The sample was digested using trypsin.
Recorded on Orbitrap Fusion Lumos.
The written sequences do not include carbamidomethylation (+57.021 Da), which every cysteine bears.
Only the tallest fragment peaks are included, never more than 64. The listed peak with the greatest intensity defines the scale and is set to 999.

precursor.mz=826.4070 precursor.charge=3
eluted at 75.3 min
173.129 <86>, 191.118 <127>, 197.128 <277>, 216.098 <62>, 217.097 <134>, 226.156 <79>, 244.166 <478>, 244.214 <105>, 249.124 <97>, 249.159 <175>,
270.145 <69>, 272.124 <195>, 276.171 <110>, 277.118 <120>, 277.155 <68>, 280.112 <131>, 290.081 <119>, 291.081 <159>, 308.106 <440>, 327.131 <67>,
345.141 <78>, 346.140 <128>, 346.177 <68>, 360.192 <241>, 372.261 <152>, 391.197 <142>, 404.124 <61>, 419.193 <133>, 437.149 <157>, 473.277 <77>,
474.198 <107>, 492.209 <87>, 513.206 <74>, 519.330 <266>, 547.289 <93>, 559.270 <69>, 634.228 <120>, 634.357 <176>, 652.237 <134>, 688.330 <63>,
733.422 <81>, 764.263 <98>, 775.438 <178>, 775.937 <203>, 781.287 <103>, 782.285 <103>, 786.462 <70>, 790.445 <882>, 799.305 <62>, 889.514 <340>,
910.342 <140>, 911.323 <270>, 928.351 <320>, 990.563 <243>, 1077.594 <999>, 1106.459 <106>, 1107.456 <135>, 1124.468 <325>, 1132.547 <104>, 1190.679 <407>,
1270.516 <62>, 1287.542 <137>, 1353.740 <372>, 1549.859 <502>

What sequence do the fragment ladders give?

Since the precursor at m/z 826.4070 has charge 3+, its neutral mass is 2476.199 Da.

y series from the C-terminal end, starting value H2O + H+ (19.018):
y2 244.166: +225.148 = tentatively K + P, order unknown
y3 372.261: +128.095 = K
y4 519.330: +147.069 = F
y5 634.357: +115.027 = D
y6 733.422: +99.065 = V
y7 790.445: +57.023 = G
y8 889.514: +99.069 = V
y9 990.563: +101.049 = T
y10 1077.594: +87.031 = S
y11 1190.679: +113.085 = L/I
y12 1353.740: +163.061 = Y
y14 1549.859: +196.119 = tentatively P + V, order unknown
Last y ion to whole peptide (MH+): 927.35 = an open gap

b-ion ladder, read starting at the N-terminus, from a single proton (1.007):
b2 308.106: +307.099 = tentatively C(+57.02) + F, order unknown
b3 437.149: +129.043 = E
b5 652.237: +215.088 = tentatively N + T, or Q + S, order unknown
b6 799.305: +147.068 = F
b7 928.351: +129.046 = E
b9 1124.468: +196.117 = tentatively P + V, order unknown
b10 1287.542: +163.074 = Y

Result: [307.099]E[215.088]FE[196.117]YLSTVGVDFK[225.148], incomplete where a mass is shown. I and L are not distinguished.

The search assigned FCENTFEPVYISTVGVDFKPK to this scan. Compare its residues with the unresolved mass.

Gap 307.099 -> FC[Carbamidomethyl] (307.099)
Gap 215.088 -> NT (215.091)
Gap 196.117 -> PV (196.121)
Gap 225.148 -> PK (225.148)
Peptide mass: 2476.198 Da (calculated).

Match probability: 99%
Assigned peaks: 1077.594 is y(10); 790.445 is y(7); 1549.859 is y(14); 244.166 is y(2); 308.106 is b(2); 1190.679 is y(11); 1353.740 is y(12); 889.514 is y(8); 1124.468 is b(9); 928.351 is b(7); 197.128 is internal-PV; 911.323 is b(7)-NH3; 519.330 is y(4); 990.563 is y(9); 360.192 is internal-PVY; 775.937 is y(14)²⁺ isotope; 272.124 is internal-GVD; 775.438 is y(14)²⁺; 634.357 is y(5); 249.159 is internal-YI-CO; 437.149 is b(3); 372.261 is y(3); 391.197 is internal-DFK; 910.342 is b(7)-H2O; 1287.542 is b(10); 1107.456 is b(9)-H2O isotope; 652.237 is b(5); 419.193 is internal-GVDF; 280.112 is a(2); 277.118 is internal-FE; 634.228 is b(5)-H2O; 290.081 is internal-CE; 276.171 is internal-FK; 1106.459 is b(9)-H2O; 782.285 is b(6)-NH3; 249.124 is internal-TF; 492.209 is internal-ENTF; 733.422 is y(6); 226.156 is y(2)-H2O; 345.141 is internal-ENT; 473.277 is internal-PVYI; 277.155 is internal-YI; 327.131 is internal-ENT-H2O; 1270.516 is b(10)-NH3; 216.098 is internal-NT; 799.305 is b(6); 404.124 is internal-CEN